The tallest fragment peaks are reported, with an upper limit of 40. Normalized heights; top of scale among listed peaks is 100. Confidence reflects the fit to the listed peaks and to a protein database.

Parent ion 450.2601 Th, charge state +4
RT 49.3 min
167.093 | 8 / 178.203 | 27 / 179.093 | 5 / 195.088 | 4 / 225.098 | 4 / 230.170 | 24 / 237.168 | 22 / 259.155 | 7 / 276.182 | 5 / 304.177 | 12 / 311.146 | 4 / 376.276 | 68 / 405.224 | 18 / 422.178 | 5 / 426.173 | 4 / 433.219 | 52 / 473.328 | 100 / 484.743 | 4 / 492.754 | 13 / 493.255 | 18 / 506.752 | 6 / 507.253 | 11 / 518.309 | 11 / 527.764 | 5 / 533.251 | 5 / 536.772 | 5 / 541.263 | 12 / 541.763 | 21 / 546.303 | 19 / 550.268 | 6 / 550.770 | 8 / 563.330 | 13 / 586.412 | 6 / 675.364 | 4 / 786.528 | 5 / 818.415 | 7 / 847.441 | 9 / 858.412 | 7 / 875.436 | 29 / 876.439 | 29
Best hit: RFELQGSGHSLLPK(+229.16)
Estimated confidence: almost certain, 99%
Mods: a TMT 6/10/11-plex tag on K14
Chemical formula: C78[13C]4H133N22[15N]O22
Precursor error: +0.7 ppm
Explained intensity: 76%
Backbone bonds with an ion: 10 of 13
From protein: von Willebrand factor A domain-containing protein 8 (Vwa8, Q8CC88)
Precursor neutral mass: 1797.011 Da
Order not fixed by the main ion series: R1-F2, Q5-S7
Peak identities: 473.328 = y2, 376.276 = y1, 433.219 = b3, 876.439 = b8+i, 875.436 = b8, 230.170 = cleaved tag, 237.168 = y2^2, 546.303 = b4, 405.224 = a3, 541.263 = b10-18^2, 304.177 = b2, 518.309 = a4, 847.441 = a8, 167.093 = internal GH-28, 550.770 = b10^2+i, 858.412 = b8-17, 818.415 = b7, 586.412 = y3, 550.268 = b10^2, 506.752 = b9^2, 276.182 = a2, 786.528 = y5, 225.098 = internal HS, 195.088 = internal GH

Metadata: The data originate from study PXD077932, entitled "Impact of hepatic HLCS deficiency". The analysed material came from Mus musculus. Experimental condition: run type: fraction series; material: liver; genotype: Hlcs floxed; time: 24 h fasted; tmt mix: eGFP-injected control and iCre-injected Hlcs liver knockout; fraction: 3. Digested with trypsin. Setup: Orbitrap Fusion Lumos, HCD.